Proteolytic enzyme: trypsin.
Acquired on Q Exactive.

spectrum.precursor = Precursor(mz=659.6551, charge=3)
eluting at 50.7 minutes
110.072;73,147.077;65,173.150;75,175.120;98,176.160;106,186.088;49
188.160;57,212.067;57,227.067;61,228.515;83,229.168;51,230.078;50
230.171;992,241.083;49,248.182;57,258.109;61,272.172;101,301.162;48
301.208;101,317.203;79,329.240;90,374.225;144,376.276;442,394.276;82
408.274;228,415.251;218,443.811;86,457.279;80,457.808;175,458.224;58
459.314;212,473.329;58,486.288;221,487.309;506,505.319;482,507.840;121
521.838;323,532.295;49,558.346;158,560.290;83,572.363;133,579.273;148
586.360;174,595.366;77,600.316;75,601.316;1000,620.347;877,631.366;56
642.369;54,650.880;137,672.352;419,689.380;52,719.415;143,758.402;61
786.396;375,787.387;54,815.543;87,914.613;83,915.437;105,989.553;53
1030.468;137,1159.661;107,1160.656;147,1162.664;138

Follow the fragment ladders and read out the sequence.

The precursor m/z of 659.6551 at charge 3+ translates to a neutral mass of 1975.943 Da.

Reading from the C-terminal end, the y series starts at water plus a proton (19.018):
y1 376.276: +357.258 = K(+229.16)
y2 505.319: +129.043 = E
y3 620.347: +115.028 = D
y4 719.415: +99.068 = V
How far from the last y ion to MH+? 1257.54 = a stretch that the mass alone does not identify

b ladder from the N-terminus, baseline proton = 1.007:
b1 301.208: +300.201 = A with the terminal +229.16
b2 415.251: +114.043 = N
b3 486.288: +71.037 = A
b4 601.316: +115.028 = D
b5 672.352: +71.036 = A
b6 786.396: +114.044 = N
b7 915.437: +129.041 = E
b8 1030.468: +115.031 = D

b 1030.468 plus y 719.415 differs from the neutral mass plus two protons by 228.08 = a gap, perhaps M + P, or N + N

Putting the steps together: [TMT6plex]-ANADANED(228.08 Da)VDEK[TMT6plex]. This is not a full sequence.

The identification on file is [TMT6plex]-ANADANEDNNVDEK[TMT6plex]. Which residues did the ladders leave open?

NN weighs 228.086, for the gap of 228.08.
The peptide's calculated mass is 1975.949 Da.

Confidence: 99%
Peaks accounted for: [(186.088, "internal NA"), (230.078, "internal DN"), (230.171, "intact tag"), (258.109, "internal ADA"), (301.208, "b1"), (376.276, "y1"), (415.251, "b2"), (486.288, "b3"), (487.309, "y2-H2O"), (505.319, "y2"), (601.316, "b4"), (620.347, "y3"), (672.352, "b5"), (719.415, "y4"), (758.402, "a6"), (786.396, "b6"), (915.437, "b7"), (1030.468, "b8")]